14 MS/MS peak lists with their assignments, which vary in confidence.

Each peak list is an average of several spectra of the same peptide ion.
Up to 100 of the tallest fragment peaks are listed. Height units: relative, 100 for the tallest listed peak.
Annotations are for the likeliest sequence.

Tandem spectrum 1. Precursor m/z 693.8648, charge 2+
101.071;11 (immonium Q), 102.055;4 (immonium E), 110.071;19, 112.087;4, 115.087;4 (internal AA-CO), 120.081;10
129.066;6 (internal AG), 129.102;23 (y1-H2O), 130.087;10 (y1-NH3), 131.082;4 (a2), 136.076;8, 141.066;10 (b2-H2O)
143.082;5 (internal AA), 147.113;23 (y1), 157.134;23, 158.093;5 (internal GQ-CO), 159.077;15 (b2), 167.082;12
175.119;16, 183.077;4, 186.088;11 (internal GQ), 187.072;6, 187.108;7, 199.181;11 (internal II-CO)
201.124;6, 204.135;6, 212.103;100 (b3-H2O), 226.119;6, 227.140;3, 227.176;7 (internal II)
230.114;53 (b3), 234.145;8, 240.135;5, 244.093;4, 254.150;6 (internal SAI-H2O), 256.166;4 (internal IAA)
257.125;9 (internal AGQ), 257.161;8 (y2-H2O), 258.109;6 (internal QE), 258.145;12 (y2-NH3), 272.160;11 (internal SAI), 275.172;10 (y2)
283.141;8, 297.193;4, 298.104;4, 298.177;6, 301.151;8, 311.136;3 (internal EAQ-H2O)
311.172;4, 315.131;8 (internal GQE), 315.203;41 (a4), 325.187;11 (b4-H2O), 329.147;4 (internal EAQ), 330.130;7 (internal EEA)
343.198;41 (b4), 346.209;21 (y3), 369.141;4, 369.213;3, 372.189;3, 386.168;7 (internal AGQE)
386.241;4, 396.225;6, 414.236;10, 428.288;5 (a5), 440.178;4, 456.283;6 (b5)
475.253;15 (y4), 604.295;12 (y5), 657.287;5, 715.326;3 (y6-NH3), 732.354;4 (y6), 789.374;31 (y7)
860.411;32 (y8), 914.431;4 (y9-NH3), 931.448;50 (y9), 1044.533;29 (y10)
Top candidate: ASAIIAAGQEEAQK, confident
Mods: none; Chemical formula: C58H99N17O22; From protein: Protein GlcG (glcG, P0AEQ1)

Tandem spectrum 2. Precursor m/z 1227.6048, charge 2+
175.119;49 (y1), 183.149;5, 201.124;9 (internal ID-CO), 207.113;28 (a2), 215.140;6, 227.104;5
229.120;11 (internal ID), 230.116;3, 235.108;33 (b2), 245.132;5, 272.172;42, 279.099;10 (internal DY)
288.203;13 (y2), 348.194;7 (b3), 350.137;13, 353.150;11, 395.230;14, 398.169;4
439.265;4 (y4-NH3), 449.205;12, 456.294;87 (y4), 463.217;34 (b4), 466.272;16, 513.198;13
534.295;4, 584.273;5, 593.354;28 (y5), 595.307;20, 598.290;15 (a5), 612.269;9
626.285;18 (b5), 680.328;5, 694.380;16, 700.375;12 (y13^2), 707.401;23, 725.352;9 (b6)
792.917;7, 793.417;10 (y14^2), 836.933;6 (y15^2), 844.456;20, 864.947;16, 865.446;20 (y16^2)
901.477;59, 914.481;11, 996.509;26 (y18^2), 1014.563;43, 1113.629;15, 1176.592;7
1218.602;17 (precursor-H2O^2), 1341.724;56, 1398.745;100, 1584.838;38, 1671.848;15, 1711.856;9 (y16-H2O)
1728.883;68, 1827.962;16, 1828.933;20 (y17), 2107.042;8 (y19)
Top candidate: AYIDYVGSWGPMVLGHN(deam)HPAIR, confident
Mods: deamidation on N17; Chemical formula: C113H164N30O30S; From protein: Glutamate-1-semialdehyde 2,1-aminomutase (hemL, P23893)

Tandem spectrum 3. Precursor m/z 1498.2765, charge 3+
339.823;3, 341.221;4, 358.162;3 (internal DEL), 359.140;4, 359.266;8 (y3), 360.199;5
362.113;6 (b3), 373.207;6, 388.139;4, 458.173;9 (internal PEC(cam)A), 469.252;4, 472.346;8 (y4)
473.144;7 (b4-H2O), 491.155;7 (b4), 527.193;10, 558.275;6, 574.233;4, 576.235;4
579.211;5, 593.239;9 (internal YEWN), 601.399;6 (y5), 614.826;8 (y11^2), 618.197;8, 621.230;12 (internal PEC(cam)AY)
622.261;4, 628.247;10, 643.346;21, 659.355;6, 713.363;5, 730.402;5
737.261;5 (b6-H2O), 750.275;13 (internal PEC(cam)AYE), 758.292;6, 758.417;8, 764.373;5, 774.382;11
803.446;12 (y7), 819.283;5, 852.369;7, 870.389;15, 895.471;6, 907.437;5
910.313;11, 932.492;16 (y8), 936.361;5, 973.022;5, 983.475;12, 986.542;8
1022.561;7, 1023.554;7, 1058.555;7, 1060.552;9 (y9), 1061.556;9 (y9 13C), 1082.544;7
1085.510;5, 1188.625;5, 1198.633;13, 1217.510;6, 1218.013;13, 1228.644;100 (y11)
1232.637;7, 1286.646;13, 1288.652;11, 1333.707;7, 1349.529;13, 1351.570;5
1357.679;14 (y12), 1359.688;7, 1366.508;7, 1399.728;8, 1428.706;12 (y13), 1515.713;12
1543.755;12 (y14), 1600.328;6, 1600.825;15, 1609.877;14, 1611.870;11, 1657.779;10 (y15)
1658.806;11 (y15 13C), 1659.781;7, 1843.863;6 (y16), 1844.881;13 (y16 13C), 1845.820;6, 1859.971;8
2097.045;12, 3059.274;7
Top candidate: C(cam)NSEYTYEDNGMYIC(cam)PEC(cam)AYEWNDAEPAQESDELIVK, probable
Mods: carbamidomethylation on C1, carbamidomethylation on C15 and carbamidomethylation on C18; Chemical formula: C191H274N46O72S4; From protein: Protein YjdM (yjdM, P0AFJ1)

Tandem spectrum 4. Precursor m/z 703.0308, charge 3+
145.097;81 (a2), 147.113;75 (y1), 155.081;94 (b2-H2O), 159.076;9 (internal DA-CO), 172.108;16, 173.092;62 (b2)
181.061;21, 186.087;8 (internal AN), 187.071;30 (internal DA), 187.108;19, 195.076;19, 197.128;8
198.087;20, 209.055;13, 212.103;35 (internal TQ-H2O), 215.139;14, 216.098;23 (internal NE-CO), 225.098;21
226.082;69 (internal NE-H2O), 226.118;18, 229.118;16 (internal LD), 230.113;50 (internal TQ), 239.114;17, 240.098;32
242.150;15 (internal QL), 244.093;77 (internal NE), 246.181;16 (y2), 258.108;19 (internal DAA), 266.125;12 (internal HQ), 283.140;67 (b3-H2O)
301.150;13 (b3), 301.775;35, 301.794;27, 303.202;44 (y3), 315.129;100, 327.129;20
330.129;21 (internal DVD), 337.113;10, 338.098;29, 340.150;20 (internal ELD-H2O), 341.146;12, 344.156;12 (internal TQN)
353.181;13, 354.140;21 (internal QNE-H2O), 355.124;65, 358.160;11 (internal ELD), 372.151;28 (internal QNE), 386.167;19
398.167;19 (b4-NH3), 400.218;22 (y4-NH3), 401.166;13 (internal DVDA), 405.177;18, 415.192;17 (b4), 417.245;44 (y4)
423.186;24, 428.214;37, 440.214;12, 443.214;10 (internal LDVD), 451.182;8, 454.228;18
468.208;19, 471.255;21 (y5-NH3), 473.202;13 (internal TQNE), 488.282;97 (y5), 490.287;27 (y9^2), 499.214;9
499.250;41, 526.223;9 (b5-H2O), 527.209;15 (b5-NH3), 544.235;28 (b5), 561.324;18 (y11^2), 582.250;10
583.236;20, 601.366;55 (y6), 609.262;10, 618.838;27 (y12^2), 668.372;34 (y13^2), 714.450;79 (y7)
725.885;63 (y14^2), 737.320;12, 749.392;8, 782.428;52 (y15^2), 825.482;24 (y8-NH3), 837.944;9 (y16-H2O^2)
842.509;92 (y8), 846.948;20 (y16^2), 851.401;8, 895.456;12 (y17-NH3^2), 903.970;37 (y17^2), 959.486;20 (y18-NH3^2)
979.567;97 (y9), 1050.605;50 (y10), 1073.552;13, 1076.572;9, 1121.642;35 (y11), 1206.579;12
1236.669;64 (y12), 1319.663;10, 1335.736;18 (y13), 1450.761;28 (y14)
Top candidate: ATQNELDVDAAHQLIANGVK, confident
Mods: none; Chemical formula: C89H147N27O32; From protein: NADP-specific glutamate dehydrogenase (gdhA, P00370)

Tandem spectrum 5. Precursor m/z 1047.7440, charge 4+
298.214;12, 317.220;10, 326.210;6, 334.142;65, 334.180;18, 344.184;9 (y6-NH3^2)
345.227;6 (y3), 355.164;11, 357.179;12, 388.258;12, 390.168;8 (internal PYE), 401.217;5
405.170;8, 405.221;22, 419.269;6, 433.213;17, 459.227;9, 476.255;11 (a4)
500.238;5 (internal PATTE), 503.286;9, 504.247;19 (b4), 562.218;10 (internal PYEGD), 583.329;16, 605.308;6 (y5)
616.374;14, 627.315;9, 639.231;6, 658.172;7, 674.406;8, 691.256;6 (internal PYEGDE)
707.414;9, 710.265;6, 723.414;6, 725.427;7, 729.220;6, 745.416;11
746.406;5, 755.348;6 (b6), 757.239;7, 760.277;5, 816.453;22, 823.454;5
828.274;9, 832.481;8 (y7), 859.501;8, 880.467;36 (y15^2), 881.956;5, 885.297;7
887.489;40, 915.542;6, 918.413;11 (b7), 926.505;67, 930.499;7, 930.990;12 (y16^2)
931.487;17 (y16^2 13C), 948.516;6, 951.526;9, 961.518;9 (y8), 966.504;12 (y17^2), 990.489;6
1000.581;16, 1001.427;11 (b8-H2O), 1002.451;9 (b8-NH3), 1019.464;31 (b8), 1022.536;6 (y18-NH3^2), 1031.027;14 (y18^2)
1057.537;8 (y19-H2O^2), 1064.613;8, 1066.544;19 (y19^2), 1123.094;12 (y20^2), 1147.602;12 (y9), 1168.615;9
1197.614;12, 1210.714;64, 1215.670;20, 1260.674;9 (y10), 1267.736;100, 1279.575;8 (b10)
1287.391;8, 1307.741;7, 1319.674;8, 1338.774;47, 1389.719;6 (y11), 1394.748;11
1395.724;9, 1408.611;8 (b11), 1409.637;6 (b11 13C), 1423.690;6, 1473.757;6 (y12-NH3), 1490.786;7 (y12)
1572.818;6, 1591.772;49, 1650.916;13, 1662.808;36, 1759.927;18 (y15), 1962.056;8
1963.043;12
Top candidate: DFIQHNYTPYEGDESFLAEATPATTELWEKVMEGIR, confident
Mods: none; Chemical formula: C188H275N45O62S; From protein: PFL-like enzyme TdcE (tdcE, P42632)

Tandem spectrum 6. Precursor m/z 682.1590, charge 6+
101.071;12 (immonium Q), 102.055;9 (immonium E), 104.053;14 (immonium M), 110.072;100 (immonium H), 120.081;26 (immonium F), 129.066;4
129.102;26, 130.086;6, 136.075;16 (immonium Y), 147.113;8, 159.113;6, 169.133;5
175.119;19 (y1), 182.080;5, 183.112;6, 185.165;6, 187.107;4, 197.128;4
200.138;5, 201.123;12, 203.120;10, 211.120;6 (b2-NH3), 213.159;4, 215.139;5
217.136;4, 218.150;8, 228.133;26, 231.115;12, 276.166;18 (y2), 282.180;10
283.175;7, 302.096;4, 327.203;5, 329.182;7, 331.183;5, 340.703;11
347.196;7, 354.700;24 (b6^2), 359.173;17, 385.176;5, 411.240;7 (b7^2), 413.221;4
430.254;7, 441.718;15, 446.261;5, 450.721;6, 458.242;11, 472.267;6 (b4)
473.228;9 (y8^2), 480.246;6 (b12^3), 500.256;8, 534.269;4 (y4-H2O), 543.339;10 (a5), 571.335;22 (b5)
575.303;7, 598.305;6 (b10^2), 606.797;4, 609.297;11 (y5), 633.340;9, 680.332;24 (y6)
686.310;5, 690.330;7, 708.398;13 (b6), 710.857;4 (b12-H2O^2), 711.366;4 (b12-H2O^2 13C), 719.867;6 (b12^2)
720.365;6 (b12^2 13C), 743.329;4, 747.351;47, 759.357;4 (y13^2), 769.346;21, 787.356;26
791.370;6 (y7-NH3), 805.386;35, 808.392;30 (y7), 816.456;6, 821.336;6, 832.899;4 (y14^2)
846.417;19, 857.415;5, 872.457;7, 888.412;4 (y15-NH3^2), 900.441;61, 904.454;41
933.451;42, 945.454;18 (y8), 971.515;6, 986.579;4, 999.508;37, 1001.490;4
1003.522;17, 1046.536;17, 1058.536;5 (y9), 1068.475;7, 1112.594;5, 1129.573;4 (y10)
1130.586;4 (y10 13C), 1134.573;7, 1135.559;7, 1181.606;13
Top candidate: ARPFVHIMQDKDIEEN(deam)YHAQFMEQALHQAGFETR, probable
Mods: deamidation on N16; Chemical formula: C180H267N51O55S2; From protein: Bifunctional glutathionylspermidine synthetase/amidase (gss, P0AES0)

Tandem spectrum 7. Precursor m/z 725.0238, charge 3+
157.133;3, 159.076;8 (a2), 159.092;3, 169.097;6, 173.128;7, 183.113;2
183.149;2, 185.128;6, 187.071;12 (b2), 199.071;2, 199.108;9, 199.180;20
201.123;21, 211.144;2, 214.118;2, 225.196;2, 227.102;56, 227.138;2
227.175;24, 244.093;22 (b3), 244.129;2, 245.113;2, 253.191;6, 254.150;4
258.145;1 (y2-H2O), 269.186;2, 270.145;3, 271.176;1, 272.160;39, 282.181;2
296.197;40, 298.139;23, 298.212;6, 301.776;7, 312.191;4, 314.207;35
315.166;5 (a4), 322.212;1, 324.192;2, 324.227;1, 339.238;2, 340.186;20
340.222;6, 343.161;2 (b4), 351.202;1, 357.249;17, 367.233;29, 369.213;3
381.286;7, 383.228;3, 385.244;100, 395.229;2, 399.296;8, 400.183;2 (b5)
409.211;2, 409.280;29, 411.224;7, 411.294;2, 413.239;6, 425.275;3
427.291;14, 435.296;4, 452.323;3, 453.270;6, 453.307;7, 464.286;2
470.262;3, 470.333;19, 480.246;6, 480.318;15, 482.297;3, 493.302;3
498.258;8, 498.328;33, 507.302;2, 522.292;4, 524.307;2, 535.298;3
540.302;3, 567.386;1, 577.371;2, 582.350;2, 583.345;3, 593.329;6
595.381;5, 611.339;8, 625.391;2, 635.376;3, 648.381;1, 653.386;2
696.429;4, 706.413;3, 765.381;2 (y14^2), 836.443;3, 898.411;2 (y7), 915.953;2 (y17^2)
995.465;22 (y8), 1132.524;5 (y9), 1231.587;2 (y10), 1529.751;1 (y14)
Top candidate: DAGVGMIGAGIVHPPFAC(cam)FEK, probable
Mods: carbamidomethylation on C18; Chemical formula: C98H149N25O27S2; From protein: Uncharacterized protein YahG (yahG, P77221)

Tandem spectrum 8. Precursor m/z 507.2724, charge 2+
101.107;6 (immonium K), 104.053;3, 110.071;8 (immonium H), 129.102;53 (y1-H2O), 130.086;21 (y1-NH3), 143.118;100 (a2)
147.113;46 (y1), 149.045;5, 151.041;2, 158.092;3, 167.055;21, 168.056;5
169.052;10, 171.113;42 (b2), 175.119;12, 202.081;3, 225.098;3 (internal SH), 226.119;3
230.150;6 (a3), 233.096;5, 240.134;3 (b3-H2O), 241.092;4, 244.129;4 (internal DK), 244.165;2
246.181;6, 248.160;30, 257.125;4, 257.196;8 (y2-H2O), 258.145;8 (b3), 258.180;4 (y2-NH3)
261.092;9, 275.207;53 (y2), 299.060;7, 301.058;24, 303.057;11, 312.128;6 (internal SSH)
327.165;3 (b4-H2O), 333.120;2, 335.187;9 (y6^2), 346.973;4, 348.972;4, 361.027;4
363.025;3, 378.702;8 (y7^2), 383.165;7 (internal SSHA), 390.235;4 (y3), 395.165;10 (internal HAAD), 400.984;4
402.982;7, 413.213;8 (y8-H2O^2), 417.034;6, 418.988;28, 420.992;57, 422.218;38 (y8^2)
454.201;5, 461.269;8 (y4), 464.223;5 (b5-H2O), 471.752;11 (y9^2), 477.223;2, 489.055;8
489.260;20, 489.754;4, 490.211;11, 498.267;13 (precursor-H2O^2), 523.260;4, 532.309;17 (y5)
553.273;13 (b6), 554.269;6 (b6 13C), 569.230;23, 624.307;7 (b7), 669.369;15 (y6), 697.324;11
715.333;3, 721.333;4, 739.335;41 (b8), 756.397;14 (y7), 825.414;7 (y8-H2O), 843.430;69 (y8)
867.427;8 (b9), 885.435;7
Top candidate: AVSSHAADKK, confident
Mods: none; Chemical formula: C42H72N14O15; From protein: Glutamine-binding periplasmic protein (glnH, P0AEQ3)

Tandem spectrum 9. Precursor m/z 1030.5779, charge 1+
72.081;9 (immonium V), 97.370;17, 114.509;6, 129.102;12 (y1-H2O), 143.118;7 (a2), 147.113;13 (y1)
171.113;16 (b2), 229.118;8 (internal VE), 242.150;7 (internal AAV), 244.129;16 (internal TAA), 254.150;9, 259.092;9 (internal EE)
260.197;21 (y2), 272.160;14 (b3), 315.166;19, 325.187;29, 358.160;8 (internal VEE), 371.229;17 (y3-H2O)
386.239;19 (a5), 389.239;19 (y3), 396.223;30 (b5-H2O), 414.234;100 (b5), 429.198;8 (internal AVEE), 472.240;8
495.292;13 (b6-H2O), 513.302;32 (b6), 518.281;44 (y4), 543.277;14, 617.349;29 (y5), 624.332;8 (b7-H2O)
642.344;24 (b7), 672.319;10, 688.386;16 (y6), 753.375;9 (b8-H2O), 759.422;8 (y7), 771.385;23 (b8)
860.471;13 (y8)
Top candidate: AVTAAVEELK, confident
Mods: none; Chemical formula: C45H79N11O16; From protein: Chaperonin GroEL (groEL, P0A6F5)

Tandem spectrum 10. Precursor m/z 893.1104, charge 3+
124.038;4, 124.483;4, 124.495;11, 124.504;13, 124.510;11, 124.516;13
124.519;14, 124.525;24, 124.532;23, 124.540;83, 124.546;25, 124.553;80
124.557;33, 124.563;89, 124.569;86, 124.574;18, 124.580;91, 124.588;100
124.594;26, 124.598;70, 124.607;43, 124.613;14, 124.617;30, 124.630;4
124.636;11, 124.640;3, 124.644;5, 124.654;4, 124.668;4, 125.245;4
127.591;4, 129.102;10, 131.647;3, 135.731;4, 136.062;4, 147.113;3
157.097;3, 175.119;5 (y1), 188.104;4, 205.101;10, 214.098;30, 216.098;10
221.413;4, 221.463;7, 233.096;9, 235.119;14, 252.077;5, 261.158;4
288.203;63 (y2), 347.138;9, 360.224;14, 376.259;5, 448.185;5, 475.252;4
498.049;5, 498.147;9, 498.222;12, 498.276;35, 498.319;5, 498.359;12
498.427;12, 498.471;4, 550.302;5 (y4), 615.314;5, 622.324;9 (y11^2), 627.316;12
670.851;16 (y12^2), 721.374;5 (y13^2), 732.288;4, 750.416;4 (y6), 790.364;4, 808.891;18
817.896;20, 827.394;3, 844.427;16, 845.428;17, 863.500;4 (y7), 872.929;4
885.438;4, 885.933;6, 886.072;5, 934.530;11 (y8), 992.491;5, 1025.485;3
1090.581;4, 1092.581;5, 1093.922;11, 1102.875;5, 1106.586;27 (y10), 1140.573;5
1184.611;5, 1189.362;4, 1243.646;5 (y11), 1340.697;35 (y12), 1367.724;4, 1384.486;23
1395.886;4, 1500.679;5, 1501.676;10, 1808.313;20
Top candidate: APAVRVAKT(ph)M(ox)N(deam)TPHGDAITVFDLR, likely; APAVRVAKTM(ox)N(deam)T(ph)PHGDAITVFDLR, unlikely
These differ only in where the modification sits.
From protein: S-ribosylhomocysteine lyase (luxS, P45578)

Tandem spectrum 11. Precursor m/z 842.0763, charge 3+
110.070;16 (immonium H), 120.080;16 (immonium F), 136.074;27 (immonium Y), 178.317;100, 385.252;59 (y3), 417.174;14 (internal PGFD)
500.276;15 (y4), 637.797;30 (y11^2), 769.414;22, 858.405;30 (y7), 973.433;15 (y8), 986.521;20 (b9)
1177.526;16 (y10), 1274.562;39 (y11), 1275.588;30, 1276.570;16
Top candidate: DEIIHPLPAYTPGFDGWDDPLR, likely; DEIIHPLPAYTPGFDGWN(deam)DPLR, unlikely

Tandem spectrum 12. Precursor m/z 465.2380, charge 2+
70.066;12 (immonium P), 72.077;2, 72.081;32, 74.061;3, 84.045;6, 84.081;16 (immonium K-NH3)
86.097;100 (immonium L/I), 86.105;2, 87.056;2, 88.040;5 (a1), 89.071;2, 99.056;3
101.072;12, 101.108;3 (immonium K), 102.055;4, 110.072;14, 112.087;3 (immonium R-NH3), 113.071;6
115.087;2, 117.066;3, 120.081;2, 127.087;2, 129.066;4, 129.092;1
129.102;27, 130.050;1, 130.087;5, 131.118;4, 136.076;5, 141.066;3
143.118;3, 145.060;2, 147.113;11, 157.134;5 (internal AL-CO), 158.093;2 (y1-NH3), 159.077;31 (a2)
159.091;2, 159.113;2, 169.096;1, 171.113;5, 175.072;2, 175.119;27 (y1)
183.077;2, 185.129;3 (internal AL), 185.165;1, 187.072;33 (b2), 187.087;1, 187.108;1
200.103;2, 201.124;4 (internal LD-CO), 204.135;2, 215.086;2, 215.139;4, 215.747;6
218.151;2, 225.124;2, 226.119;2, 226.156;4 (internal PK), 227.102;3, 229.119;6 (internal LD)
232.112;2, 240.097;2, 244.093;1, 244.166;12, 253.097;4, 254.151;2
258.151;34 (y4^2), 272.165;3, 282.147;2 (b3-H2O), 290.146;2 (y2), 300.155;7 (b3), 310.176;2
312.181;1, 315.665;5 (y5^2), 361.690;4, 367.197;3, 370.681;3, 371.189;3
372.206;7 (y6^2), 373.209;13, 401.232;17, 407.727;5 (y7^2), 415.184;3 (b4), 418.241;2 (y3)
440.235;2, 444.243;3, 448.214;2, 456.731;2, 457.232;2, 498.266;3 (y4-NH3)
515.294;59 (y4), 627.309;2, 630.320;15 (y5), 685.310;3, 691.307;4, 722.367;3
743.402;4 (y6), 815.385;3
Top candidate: DALDPKDR, confident
Mods: none; Chemical formula: C38H64N12O15; From protein: Oligopeptide transport system permease protein OppC (oppC, P0AFH6)

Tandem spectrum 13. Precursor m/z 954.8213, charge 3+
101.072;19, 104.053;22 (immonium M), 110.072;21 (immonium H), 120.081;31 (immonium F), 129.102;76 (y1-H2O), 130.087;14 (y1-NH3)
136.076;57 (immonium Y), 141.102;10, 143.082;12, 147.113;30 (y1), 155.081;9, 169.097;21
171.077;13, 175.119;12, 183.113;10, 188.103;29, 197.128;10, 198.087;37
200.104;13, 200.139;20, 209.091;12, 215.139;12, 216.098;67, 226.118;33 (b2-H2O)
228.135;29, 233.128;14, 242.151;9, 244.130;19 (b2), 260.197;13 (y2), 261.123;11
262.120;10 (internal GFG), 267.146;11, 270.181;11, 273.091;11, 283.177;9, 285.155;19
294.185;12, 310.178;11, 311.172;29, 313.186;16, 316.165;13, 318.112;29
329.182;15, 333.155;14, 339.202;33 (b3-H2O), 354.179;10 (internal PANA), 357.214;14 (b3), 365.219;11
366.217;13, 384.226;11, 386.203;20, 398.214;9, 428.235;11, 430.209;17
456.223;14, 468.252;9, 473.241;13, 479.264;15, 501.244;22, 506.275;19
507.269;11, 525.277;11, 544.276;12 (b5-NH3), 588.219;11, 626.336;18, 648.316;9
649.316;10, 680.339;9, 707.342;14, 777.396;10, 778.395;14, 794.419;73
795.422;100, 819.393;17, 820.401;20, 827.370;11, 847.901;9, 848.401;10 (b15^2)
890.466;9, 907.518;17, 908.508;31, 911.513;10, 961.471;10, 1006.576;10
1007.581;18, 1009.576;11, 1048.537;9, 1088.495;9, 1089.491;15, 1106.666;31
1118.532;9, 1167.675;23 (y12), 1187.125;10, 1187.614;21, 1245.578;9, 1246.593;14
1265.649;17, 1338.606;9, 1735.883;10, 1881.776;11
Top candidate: DKLGFGIYN(deam)VHMGFDPANADALAALLK, probable
Mods: deamidation on N9; Chemical formula: C131H200N32O38S; From protein: Exoribonuclease 2 (rnb, P30850)

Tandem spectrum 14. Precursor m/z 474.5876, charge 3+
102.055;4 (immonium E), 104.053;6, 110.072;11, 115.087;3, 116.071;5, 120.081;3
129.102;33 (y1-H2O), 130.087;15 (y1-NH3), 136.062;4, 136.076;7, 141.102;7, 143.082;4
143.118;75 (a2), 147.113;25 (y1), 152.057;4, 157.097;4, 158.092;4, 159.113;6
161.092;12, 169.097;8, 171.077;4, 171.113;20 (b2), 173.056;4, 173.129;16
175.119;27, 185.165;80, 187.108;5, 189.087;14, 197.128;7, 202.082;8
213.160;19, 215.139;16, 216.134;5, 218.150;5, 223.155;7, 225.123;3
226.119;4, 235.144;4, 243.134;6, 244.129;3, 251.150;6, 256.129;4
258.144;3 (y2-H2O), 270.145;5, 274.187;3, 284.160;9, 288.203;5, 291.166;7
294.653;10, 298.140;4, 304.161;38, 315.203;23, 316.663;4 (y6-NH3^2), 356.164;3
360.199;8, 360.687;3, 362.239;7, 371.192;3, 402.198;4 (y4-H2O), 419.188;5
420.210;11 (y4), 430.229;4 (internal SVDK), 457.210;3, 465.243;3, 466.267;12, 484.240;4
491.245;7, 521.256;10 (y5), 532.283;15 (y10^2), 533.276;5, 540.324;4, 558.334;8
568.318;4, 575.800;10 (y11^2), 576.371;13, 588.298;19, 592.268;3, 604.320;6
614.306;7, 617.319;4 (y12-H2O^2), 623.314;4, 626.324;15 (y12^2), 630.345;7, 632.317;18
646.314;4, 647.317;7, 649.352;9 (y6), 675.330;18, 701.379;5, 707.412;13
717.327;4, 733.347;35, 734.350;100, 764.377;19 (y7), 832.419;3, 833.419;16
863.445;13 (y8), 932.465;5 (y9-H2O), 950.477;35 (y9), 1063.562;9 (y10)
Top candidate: AVTSLSVDKTSGEK, confident
Mods: none; Chemical formula: C59H104N16O24; From protein: Large ribosomal subunit protein bL32 (rpmF, P0A7N4)

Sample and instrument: Sample organism: Escherichia coli. The fragmentation method was HCD.